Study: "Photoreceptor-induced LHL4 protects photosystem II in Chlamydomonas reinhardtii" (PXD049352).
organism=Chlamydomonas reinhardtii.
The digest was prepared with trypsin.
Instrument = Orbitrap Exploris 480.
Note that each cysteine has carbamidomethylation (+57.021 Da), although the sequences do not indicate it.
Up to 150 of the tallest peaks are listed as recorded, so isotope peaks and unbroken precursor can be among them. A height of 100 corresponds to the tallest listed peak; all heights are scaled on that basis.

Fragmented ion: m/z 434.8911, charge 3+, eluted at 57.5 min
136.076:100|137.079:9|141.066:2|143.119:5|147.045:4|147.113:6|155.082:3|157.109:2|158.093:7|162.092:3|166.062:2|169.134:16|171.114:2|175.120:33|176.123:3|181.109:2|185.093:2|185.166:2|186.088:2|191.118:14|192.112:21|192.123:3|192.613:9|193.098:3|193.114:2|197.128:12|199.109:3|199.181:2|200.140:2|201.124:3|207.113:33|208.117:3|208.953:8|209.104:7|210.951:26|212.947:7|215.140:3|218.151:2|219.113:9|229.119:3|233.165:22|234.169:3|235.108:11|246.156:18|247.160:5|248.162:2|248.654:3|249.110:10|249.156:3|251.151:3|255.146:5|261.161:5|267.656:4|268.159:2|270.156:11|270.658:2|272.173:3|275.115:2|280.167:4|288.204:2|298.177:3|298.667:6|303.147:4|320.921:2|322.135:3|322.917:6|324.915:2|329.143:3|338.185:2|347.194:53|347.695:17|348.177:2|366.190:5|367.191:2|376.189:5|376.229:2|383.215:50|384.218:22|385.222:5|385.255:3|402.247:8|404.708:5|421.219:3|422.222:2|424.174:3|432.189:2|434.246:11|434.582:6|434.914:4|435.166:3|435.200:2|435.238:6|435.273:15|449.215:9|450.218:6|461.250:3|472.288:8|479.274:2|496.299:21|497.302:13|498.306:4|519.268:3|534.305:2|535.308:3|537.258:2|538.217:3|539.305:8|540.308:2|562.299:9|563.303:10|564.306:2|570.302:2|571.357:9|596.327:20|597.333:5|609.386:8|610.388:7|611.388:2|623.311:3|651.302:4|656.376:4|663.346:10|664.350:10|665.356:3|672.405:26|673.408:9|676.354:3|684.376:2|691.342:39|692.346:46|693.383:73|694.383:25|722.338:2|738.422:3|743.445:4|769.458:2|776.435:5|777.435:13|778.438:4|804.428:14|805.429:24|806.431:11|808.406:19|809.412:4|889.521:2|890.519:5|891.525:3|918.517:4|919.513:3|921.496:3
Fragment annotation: y1 = 175.120, y2 = 288.204, y3 = 402.247, y4 = 539.305, y4(2+) = 270.156, y5 = 596.327, y5(2+) = 298.667, y6 = 693.383, y6(2+) = 347.194, y7 = 808.406, y7(2+) = 404.708, y8 = 921.496, y8(2+) = 461.250, y10(2+) = 570.302, b2 = 235.108, y1-H2O = 157.109, y1-NH3 = 158.093, y6-NH3 = 676.354, a2 = 207.113, int FID = 376.189, int PGHNL = 519.268, imm(Y) = 136.076, imm(Y) M+1 = 137.079, y1 M+1 = 176.123, a2 M+1 = 208.117, y4(2+) M+1 = 270.658, y6(2+) M+1 = 347.695, y4 M+1 = 540.308, y5 M+1 = 597.333, y6 M+1 = 694.383, y7 M+1 = 809.412
Top hit: YAFIDPGHNLR - 99%
Molecular formula: C60H87N17O16
Calculated mass: 1301.6517 Da
Mass error: -0.2 ppm
Matched intensity: 37%
Backbone bonds with an ion: 10 of 10
Source protein: Signal peptidase complex subunit 3 (CHLRE_14g620400v5, A8HP31)
Organism: Chlamydomonas reinhardtii
Precursor neutral mass: 1301.651 Da
Stretches of unproven order: none
Likely interfering peptide: YRELELIHAR [z=3] - y2 = 246.156, y3 = 383.215, b3 = 449.215, y4 = 496.299, b4 = 562.299, y5 = 609.386, b5 = 691.342, y6 = 738.422, b6 = 804.428